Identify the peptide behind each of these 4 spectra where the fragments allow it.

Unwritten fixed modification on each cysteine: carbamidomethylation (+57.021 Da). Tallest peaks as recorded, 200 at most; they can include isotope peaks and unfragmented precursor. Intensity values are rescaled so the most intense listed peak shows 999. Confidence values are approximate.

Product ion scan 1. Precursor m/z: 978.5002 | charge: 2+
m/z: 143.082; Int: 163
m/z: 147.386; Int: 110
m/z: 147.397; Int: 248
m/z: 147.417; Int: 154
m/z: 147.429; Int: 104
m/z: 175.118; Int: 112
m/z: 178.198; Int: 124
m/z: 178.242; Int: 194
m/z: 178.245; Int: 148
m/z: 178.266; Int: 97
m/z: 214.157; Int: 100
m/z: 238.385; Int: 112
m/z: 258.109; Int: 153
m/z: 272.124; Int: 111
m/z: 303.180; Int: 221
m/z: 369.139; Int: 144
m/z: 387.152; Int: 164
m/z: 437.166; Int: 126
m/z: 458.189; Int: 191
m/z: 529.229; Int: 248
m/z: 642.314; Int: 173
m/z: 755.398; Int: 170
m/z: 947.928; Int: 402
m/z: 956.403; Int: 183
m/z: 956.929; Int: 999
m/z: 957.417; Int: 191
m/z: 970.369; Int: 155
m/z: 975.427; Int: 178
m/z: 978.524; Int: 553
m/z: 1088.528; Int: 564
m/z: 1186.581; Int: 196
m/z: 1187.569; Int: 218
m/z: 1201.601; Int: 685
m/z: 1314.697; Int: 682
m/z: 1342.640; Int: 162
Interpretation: AAEEQIIILNDDIDAANK
How sure: high, 90%
Bond coverage: 6 of 17
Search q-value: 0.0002
Species: Trichoplusia ni
Fragment ions: 143.082 (b2); 258.109 (internal-DAA); 272.124 (b3); 387.152 (internal-EEQ); 458.189 (internal-AEEQ); 529.229 (b5); 642.314 (b6); 755.398 (b7); 1088.528 (y10); 1201.601 (y11); 1314.697 (y12)

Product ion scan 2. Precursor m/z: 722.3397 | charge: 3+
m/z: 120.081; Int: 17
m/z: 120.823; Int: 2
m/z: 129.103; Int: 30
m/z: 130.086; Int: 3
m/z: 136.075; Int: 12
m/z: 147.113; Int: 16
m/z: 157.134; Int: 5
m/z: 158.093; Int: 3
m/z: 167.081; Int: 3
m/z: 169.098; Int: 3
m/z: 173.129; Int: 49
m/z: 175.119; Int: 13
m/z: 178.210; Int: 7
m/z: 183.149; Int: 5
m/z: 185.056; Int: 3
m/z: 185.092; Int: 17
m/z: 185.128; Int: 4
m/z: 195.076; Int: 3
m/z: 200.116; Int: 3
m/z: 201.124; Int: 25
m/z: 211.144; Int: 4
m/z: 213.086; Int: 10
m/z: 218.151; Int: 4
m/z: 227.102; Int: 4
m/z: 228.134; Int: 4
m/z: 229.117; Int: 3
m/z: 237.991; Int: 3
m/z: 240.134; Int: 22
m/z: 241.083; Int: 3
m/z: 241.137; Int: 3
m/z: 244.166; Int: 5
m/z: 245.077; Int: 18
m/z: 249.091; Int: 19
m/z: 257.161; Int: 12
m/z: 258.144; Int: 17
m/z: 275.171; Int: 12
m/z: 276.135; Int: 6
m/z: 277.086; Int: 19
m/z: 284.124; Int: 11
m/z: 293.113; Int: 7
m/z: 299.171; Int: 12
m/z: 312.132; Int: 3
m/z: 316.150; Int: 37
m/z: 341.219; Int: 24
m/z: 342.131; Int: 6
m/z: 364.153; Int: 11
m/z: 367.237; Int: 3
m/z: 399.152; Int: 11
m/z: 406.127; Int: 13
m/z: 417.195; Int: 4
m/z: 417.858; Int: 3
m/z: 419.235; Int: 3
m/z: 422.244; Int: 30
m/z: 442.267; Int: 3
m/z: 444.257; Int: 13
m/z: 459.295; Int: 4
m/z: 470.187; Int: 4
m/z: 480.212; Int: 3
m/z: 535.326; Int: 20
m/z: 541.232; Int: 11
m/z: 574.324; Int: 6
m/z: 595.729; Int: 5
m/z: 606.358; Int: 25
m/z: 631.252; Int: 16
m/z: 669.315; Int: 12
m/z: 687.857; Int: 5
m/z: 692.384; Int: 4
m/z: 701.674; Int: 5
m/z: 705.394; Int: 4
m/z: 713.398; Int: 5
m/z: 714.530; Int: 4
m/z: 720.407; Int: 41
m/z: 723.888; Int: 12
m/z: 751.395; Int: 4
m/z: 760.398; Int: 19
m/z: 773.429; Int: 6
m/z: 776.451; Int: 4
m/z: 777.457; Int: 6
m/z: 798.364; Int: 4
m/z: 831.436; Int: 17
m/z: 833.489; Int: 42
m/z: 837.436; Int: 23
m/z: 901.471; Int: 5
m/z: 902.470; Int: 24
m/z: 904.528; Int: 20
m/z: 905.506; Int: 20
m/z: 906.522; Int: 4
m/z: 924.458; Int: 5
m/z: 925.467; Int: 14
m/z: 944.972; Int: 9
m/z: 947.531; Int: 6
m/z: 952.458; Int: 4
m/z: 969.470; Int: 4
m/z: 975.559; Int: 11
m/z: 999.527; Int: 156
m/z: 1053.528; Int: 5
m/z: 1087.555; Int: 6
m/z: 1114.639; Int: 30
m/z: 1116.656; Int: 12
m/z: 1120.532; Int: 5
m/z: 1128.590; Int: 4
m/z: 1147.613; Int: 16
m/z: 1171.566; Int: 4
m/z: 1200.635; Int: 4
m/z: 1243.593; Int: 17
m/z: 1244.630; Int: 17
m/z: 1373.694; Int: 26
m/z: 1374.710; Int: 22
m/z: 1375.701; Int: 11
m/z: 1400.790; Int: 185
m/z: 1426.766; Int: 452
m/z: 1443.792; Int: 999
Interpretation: M[+15.9949]EEEEKPEGDAALNALFQK
How sure: high, 90%
Bond coverage: 14 of 18
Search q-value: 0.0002
Fragment ions: 120.081 (immonium F); 129.103 (y1-H2O); 130.086 (y1-NH3); 147.113 (y1); 213.086 (b2-CH4SO); 249.091 (a2); 257.161 (y2-H2O); 258.144 (y2-NH3); 275.171 (y2); 277.086 (b2); 342.131 (b3-CH4SO); 406.127 (b3); 422.244 (y3); 444.257 (y8-NH3++); 535.326 (y4); 595.729 (b10++); 606.358 (y5); 631.252 (b11++); 720.407 (y6); 751.395 (y14++); 833.489 (y7); 904.528 (y8); 944.972 (y17++); 975.559 (y9); 1147.613 (y11); 1373.694 (y13)

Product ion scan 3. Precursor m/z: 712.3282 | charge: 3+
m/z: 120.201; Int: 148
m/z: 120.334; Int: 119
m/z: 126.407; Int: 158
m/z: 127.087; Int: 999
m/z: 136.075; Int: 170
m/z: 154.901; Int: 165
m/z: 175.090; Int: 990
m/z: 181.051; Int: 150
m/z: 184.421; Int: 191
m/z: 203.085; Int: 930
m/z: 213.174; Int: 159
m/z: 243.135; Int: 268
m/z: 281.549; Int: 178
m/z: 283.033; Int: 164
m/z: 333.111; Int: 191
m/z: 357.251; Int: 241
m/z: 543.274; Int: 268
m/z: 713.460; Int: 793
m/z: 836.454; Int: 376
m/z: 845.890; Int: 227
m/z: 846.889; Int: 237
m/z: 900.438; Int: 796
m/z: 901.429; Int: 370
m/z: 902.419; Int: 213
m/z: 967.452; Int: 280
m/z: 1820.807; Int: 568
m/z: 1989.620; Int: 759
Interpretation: AMIESSYSTHQPLM[+15.9949]HMQK
How sure: low, 55%
Alternatives: anything else, low, 45%
Fragment ions: 136.075 (immonium Y); 175.090 (a2); 203.085 (b2); 543.274 (y4); 845.890 (y14++); 900.438 (y7)

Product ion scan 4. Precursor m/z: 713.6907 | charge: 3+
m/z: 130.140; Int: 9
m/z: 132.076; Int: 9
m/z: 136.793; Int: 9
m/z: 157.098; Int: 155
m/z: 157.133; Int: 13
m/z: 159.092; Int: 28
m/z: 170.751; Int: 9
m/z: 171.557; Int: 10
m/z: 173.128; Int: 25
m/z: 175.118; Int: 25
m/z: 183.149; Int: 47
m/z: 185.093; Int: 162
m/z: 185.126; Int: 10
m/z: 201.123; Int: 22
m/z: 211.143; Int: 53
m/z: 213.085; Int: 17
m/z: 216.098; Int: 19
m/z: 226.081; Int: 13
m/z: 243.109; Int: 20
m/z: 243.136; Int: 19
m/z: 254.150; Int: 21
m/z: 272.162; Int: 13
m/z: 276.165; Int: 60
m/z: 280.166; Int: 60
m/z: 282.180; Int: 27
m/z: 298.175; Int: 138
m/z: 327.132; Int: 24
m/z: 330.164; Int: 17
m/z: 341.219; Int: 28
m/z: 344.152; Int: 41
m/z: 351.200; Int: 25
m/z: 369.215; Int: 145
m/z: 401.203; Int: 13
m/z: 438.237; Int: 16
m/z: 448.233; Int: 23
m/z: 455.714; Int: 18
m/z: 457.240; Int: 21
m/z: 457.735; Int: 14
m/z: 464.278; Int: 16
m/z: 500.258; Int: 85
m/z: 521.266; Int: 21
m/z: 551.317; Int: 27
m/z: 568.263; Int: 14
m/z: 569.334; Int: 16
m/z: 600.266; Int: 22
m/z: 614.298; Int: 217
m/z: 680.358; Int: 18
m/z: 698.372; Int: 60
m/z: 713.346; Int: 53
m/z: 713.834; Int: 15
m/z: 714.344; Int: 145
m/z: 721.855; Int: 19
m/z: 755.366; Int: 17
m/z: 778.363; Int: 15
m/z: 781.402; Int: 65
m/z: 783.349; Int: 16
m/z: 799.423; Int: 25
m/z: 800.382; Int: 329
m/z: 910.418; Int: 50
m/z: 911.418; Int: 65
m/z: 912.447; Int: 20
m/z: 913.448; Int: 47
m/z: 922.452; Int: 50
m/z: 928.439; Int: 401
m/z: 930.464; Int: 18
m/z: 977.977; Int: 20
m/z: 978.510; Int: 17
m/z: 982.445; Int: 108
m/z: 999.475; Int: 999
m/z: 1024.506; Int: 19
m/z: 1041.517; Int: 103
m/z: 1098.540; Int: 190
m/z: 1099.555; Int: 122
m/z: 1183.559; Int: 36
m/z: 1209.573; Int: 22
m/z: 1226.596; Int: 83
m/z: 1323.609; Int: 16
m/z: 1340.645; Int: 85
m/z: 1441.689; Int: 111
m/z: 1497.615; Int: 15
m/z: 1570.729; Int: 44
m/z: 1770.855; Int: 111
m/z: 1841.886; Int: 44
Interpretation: SPLASIETNQVAQWNSHTR
How sure: very high, 99%
Bond coverage: 15 of 18
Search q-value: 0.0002
Species: Trichoplusia ni
Fragment ions: 157.098 (a2); 157.133 (internal-LA-CO); 159.092 (immonium W); 173.128 (internal-SI-CO); 175.118 (y1); 183.149 (internal-PL-CO); 185.093 (b2); 185.126 (internal-LA); 201.123 (internal-SI); 211.143 (internal-PL); 216.098 (internal-TN); 243.109 (internal-NQ); 243.136 (internal-IE); 254.150 (internal-LAS-H2O); 272.162 (internal-LAS); 276.165 (y2); 280.166 (b3-H2O); 282.180 (internal-PLA); 298.175 (b3); 330.164 (internal-SIE); 341.219 (a4); 351.200 (b4-H2O); 369.215 (b4); 401.203 (internal-ASIE); 438.237 (b5-H2O); 455.714 (y7-H2O++); 500.258 (y4); 551.317 (b6-H2O); 569.334 (b6); 614.298 (y5); 680.358 (b7-H2O); 698.372 (b7); 781.402 (b8-H2O); 783.349 (y6-NH3); 799.423 (b8); 800.382 (y6); 910.418 (y7-H2O); 911.418 (y7-NH3); 912.447 (y16-H2O++); 913.448 (b9); 928.439 (y7); 977.977 (y17++); 982.445 (y8-NH3); 999.475 (y8); 1024.506 (b10-NH3); 1041.517 (b10); 1098.540 (y9); 1209.573 (y10-NH3); 1226.596 (y10); 1323.609 (y11-NH3); 1340.645 (y11); 1441.689 (y12); 1570.729 (y13); 1770.855 (y15); 1841.886 (y16)

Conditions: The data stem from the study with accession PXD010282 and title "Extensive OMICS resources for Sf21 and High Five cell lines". The study's record names Spodoptera frugiperda and Trichoplusia ni. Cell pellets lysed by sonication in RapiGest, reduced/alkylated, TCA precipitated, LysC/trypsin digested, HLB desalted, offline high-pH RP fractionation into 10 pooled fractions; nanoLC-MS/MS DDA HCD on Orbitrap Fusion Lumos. Enzyme: trypsin. The software merged each recognised isotope cluster into one peak at charge 1.